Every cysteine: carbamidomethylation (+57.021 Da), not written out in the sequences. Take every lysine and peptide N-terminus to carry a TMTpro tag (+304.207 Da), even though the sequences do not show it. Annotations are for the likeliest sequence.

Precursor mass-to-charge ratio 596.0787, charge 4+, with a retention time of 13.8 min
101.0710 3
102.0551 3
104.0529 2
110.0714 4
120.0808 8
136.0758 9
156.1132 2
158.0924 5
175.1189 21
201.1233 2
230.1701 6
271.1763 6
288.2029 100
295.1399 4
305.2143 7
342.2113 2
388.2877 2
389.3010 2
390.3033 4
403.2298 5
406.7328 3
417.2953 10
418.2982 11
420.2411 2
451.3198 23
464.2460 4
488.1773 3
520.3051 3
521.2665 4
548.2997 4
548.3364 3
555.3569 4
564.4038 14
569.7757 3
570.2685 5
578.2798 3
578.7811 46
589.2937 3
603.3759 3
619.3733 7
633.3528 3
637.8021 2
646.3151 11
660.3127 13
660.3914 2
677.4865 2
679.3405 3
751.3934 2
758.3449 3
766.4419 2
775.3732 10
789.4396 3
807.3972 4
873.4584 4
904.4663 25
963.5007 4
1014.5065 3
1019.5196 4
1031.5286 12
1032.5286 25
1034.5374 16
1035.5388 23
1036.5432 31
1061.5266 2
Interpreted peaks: y1 +K (451.3198), y2 +I (564.4038), y3 +L (677.4865), b1 +L (418.2982), b2 +H (555.3569), b3 2+ +Q (342.2113), b4 2+ +E (406.7328), b5 2+ +D (464.2460), b6 2+ +N (521.2665), b7 2+ +D (578.7811), b8 2+ +Y (660.3127), b7-H2O 2+ (569.7757), b7-NH3 2+ (570.2685), a1 (390.3033), Imm-Q (101.0710), Imm-E (102.0551), Imm-H (110.0714), Imm-Y (136.0758), whole tag (305.2143)
Leading candidate: LHQEDNDYINASLIK
Certainty: 99%
Runners-up: n/a
Molecular formula: C93[13C]14H171N23[15N]4O33
Calculated monoisotopic mass: 2380.2884 Da
Share of listed intensity explained: 29%
From protein: Tyrosine-protein phosphatase non-receptor type 1 (Ptpn1, P35821)
Position in protein: 59-73
Measured neutral mass: 2380.286 Da
Stretches of unproven order: I9-S12

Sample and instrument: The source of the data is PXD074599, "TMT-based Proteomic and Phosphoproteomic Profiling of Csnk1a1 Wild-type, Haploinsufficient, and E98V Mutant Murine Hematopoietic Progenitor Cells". The biological source of the sample is Mus musculus. Experimental condition: material: hematopoietic progenitor cells; extract: total proteome; mixed genotypes: Csnk1a1 wild type, heterozygous floxed, haploinsufficient, E98V mutant; fraction: 28. The proteins had been digested by trypsin. Fragmentation by HCD; spectra measured on Orbitrap Exploris 480.